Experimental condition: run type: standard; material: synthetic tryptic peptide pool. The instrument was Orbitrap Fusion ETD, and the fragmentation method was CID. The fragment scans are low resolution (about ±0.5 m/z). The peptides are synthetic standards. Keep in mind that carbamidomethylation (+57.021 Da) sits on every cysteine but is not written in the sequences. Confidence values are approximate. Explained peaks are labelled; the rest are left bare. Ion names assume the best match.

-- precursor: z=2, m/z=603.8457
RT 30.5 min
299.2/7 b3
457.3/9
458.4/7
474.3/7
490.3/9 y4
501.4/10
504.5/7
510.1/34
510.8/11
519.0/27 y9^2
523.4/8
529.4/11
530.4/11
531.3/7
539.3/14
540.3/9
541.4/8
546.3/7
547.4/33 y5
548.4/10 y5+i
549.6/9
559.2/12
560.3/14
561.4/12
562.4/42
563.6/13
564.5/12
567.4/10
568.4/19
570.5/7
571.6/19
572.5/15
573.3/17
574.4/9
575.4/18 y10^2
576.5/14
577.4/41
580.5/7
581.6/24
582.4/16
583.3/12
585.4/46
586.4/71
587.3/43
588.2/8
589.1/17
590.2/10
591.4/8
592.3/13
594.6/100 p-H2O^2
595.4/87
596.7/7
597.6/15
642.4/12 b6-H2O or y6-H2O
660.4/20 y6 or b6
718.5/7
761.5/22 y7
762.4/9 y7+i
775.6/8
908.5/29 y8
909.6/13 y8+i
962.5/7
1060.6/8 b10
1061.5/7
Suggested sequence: GLQFTLGTKNK (0.99)
Modifications: none
Elemental formula: C54H91N15O16
Calculated mass: 1205.6768 Da
Matched intensity: 27%
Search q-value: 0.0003
Neutral mass: 1205.677 Da
Stretches of unproven order: T5-L6, T8-N10